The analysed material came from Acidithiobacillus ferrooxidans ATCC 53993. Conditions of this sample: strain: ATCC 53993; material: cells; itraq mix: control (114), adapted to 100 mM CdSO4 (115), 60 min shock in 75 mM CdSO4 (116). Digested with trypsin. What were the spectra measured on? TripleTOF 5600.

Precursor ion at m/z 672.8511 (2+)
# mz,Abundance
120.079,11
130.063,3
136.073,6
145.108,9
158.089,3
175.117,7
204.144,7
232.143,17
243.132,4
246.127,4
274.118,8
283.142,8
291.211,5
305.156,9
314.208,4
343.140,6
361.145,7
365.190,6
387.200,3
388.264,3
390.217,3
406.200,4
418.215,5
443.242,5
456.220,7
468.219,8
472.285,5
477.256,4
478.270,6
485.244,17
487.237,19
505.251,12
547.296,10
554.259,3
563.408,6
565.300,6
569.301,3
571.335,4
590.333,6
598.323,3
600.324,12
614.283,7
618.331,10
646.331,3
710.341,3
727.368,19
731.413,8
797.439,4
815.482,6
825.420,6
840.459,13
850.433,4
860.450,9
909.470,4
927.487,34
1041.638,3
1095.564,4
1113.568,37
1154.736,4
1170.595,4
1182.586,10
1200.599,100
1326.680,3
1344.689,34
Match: [+144.1021]-SWSILEYFR, 0.99
Precursor mass error: -8.9 ppm
Share of listed intensity explained: 59%
Bond coverage: 7 of 8
Protein's organism: Acidithiobacillus ferrooxidans
Order not fixed by the main ion series: Y7-F8
Annotation: imm. F at 120.079, imm. Y at 136.073, cleaved tag at 145.108, y1-NH3 at 158.089, y1 at 175.117, a1 at 204.144, b1 at 232.143, internal LE at 243.132, internal WS at 274.118, y2-NH3 at 305.156, internal WSI at 387.200, a2 at 390.217, b2 at 418.215, y3-NH3 at 468.219, a3 at 477.256, y3 at 485.244, b3-H2O at 487.237, b3 at 505.251, a4 at 590.333, b4-H2O at 600.324, y4 at 614.283, b4 at 618.331, y5-NH3 at 710.341, y5 at 727.368, b5 at 731.413, y6 at 840.459, b6 at 860.450, y7-H2O at 909.470, y7 at 927.487, y8-H2O at 1095.564, y8 at 1113.568, b8 at 1170.595, precursor at 1344.689